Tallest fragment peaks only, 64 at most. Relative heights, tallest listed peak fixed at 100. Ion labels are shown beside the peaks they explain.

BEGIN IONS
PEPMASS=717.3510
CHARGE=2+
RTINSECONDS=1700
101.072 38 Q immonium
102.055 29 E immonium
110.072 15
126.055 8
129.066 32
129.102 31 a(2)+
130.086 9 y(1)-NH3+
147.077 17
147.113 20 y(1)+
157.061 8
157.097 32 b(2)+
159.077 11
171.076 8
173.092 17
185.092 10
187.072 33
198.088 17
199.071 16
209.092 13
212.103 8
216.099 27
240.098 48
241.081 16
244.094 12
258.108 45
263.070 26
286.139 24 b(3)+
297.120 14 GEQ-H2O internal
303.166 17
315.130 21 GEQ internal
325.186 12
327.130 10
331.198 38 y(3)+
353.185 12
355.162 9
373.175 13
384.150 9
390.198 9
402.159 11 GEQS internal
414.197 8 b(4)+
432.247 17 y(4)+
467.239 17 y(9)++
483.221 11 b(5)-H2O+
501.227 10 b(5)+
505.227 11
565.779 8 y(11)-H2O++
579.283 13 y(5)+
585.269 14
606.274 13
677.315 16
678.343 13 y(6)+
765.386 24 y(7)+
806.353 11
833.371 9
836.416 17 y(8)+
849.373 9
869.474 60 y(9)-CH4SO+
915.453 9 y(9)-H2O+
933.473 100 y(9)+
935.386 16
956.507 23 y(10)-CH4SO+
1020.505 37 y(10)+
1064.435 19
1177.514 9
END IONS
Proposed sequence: VGEQSPASVM[+15.9949]TPSK 99%
PTMs: oxidation on M10 | Formula: C59H100N16O23S | Calculated mass: 1432.6868 Da | Mass error: +0.5 ppm | Species: Drosophila melanogaster | Precursor neutral mass: 1432.687 Da | Specificity: one end was not made by the enzyme | Order not fixed by the main ion series: V1-G2, P12-S13

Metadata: The sample was sourced from Drosophila melanogaster. Digested with trypsin. Acquired on Q Exactive with HCD.